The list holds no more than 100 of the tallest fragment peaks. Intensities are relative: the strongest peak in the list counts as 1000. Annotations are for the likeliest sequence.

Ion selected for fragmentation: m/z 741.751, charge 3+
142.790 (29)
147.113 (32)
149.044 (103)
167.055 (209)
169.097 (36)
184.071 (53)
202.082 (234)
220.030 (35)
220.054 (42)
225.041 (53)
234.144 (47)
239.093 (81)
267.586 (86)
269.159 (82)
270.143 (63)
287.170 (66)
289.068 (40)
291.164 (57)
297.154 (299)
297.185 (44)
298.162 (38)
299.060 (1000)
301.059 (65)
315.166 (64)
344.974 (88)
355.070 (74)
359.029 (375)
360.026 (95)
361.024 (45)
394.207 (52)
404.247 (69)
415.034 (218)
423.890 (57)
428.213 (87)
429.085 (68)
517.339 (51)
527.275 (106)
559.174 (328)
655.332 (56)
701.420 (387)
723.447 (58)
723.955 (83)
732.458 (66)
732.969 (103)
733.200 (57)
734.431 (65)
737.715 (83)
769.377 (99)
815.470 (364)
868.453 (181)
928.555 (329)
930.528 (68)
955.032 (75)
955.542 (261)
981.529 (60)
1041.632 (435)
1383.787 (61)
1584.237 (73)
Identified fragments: 147.113 y1 +K; 234.144 y2 +S; 291.164 y3 +G; 404.247 y4 +I; 517.339 y5 +L; 701.420 y7 +PS; 815.470 y8 +N; 928.555 y9 +I; 1041.632 y10 +L; 955.032 y19 2+; 202.082 b2 +[Carbamyl]-AS; 315.166 b3 +I; 184.071 b2-H2O; 297.154 b3-H2O; 394.207 b4-H2O; 287.170 a3; 270.143 internal PAT; 428.213 internal PATSA
Likeliest peptide: [Carbamyl]-ASIPATSAVQNVLINPSLIGSK
Posterior probability: 99%
Competing matches: -
Chemical formula: C97H167N27O32
Bond coverage: 11 of 21
Organism: Homo sapiens
Measured neutral mass: 2222.231 Da

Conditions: Origin (species): Homo sapiens. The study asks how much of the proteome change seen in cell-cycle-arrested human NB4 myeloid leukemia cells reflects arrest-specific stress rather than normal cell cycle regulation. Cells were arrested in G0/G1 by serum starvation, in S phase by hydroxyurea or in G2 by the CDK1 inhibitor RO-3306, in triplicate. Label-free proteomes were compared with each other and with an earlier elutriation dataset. Sample conditions: strain: NB4; material: cells; medium: RPMI-1640; method: label-free nanoLC-MS/MS, Q Exactive, Top10 HCD. Proteolytic enzyme: trypsin. Fragmentation | HCD.